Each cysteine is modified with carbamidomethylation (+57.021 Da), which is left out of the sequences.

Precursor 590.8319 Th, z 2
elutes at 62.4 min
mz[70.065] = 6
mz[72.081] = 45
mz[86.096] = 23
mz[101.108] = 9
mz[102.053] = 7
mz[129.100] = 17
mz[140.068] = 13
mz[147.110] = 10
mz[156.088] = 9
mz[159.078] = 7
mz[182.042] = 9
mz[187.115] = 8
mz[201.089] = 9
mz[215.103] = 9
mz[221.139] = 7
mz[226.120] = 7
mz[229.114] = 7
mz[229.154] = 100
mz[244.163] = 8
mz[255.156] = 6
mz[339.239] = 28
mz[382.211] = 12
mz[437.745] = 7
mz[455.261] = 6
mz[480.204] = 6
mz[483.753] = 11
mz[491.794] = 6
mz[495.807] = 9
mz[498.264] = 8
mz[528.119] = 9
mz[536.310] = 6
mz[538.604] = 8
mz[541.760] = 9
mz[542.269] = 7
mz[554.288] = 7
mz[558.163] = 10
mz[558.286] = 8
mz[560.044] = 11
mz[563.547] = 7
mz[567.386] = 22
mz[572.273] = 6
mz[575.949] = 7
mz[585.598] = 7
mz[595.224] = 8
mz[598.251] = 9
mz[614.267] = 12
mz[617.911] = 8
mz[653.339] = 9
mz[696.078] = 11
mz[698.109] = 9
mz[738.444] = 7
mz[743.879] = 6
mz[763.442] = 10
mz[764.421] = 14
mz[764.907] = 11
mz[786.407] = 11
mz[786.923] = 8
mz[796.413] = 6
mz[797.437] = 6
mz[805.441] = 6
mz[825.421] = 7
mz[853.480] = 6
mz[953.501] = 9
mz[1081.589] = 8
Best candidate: VDLDGNPIKPL (confidence 0.99)
Chemical formula: C53H89N13O17
Calculated mass: 1179.6499 Da
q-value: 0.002
Source protein: UDP-glucuronate decarboxylase (L484_014097, W9RBY6)
Neutral mass: 1179.649 Da
Residues whose order the peaks leave open: G5-N6, P7-K9, P10-L11
Peaks accounted for:
mz[70.065] = 6 Imm-P
mz[72.081] = 45 Imm-V
mz[86.096] = 23 Imm-L/I
mz[101.108] = 9 Imm-K
mz[102.053] = 7 unassigned
mz[129.100] = 17 unassigned
mz[140.068] = 13 unassigned
mz[147.110] = 10 unassigned
mz[156.088] = 9 unassigned
mz[159.078] = 7 unassigned
mz[182.042] = 9 unassigned
mz[187.115] = 8 unassigned
mz[201.089] = 9 unassigned
mz[215.103] = 9 b2
mz[221.139] = 7 unassigned
mz[226.120] = 7 unassigned
mz[229.114] = 7 unassigned
mz[229.154] = 100 y2
mz[244.163] = 8 unassigned
mz[255.156] = 6 unassigned
mz[339.239] = 28 y3-H2O
mz[382.211] = 12 int GNPI
mz[437.745] = 7 unassigned
mz[455.261] = 6 unassigned
mz[480.204] = 6 unassigned
mz[483.753] = 11 unassigned
mz[491.794] = 6 unassigned
mz[495.807] = 9 unassigned
mz[498.264] = 8 unassigned
mz[528.119] = 9 unassigned
mz[536.310] = 6 unassigned
mz[538.604] = 8 unassigned
mz[541.760] = 9 unassigned
mz[542.269] = 7 unassigned
mz[554.288] = 7 unassigned
mz[558.163] = 10 unassigned
mz[558.286] = 8 unassigned
mz[560.044] = 11 unassigned
mz[563.547] = 7 unassigned
mz[567.386] = 22 y5
mz[572.273] = 6 unassigned
mz[575.949] = 7 unassigned
mz[585.598] = 7 unassigned
mz[595.224] = 8 unassigned
mz[598.251] = 9 unassigned
mz[614.267] = 12 unassigned
mz[617.911] = 8 unassigned
mz[653.339] = 9 unassigned
mz[696.078] = 11 unassigned
mz[698.109] = 9 unassigned
mz[738.444] = 7 y7
mz[743.879] = 6 unassigned
mz[763.442] = 10 unassigned
mz[764.421] = 14 unassigned
mz[764.907] = 11 unassigned
mz[786.407] = 11 unassigned
mz[786.923] = 8 unassigned
mz[796.413] = 6 unassigned
mz[797.437] = 6 unassigned
mz[805.441] = 6 unassigned
mz[825.421] = 7 unassigned
mz[853.480] = 6 y8
mz[953.501] = 9 unassigned
mz[1081.589] = 8 y10

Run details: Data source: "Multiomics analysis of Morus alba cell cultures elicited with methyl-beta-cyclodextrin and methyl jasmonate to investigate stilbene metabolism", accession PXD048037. Organism of origin: Morus alba. The sample: material: suspension culture cells; extract: total protein, phenol extraction, tryptic digest. Digested with trypsin. Instrument = 6550 iFunnel Q-TOF LC/MS; fragmentation = CID.